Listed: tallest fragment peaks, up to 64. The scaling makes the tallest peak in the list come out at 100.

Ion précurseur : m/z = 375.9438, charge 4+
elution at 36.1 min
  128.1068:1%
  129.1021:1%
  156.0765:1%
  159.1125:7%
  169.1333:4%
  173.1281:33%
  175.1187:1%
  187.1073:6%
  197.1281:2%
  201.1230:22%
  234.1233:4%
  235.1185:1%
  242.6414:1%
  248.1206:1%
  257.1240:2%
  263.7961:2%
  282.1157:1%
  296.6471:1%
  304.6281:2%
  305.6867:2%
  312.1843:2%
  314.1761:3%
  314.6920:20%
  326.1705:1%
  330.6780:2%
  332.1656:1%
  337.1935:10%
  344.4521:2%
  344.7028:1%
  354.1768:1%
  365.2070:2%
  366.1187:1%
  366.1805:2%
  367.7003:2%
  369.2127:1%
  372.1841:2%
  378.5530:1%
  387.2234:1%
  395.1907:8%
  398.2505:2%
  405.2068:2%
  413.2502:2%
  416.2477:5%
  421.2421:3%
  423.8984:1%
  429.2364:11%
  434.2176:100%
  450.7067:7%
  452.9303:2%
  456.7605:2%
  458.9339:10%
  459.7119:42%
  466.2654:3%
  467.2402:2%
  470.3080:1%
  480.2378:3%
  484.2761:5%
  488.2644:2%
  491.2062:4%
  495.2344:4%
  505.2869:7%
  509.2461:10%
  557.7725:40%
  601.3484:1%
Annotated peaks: 156.0765 = y1 | 395.1907 = y7²⁺ | 263.7961 = y7³⁺ | 459.7119 = y8²⁺ | 509.2461 = y9²⁺ | 557.7725 = y10²⁺ | 372.1841 = y10³⁺ | 405.2068 = y11³⁺ | 434.2176 = y12³⁺ | 467.2402 = y13³⁺ | 201.1230 = b2 | 387.2234 = b4 | 484.2761 = b5 | 450.7067 = y8-H2O²⁺ | 369.2127 = b4-H2O | 466.2654 = b5-H2O | 173.1281 = a2 | 159.1125 = int. VS-CO | 169.1333 = int. VP-CO | 187.1073 = int. VS | 197.1281 = int. VP | 235.1185 = int. PH | 326.1705 = int. PVE
Best hit: TVSVPVEGRPHGEH (almost certain)
Mods: none
Molecular formula: C64H101N21O21
Theoretical neutral mass: 1499.7481 Da
Share of listed intensity explained: 70%
Bond coverage: 8 of 13
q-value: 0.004
Protein match: Ras/Rap GTPase-activating protein SynGAP (Syngap1, F6SEU4)
Protein positions: 85-98
Protein's organism: Mus musculus
Observed mass: 1499.746 Da
Cleavage: one end was not made by the enzyme
Order not fixed by the main ion series: G8-E13

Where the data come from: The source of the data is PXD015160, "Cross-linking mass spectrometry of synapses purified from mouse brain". Organism: Mus musculus. The sample: material: hippocampal synaptosomes; treatment: DSSO cross-linking. Proteins were proteolysed with trypsin. The fragmentation method was CID, and the measurements were made on LTQ Orbitrap.